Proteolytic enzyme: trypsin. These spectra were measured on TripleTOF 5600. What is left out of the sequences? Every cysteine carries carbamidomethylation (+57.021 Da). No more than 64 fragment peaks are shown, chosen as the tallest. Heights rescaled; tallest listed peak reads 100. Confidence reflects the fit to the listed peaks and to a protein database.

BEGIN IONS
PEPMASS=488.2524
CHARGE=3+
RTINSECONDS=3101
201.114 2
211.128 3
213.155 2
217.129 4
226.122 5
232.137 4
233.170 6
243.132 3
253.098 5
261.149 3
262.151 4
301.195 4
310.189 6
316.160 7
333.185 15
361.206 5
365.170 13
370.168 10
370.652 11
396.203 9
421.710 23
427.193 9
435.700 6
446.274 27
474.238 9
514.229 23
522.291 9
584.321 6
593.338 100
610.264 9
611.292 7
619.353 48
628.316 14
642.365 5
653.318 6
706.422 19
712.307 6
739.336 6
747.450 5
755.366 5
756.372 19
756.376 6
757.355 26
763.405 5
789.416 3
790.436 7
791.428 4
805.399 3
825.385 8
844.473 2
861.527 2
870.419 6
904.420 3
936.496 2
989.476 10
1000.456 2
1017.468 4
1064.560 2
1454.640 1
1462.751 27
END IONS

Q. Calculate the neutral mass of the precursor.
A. 1461.735 Da, calculated as (m/z − 1.00728) × 3.

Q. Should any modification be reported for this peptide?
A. No, there is none to report.

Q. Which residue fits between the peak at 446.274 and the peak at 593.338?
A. Gap: 147.064 | Match: phenylalanine (F) | Residue mass: 147.068

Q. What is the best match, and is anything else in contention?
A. {"HDKDNFLFITGR": "99%"}

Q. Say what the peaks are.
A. 232.14 y2, 253.10 b2, 316.16 y3-NH3, 333.19 y3, 370.17 b6-H2O++, 370.65 b6-NH3++, 427.19 b7-NH3++, 435.70 b7++, 446.27 y4, 593.34 y5, 610.26 b5, 706.42 y6, 870.42 b7, 989.48 a8, 1000.46 b8-NH3, 1017.47 b8, 1064.56 y9-H2O

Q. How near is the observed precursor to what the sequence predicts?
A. Calculated m/z: 488.2528; error: -0.7 ppm.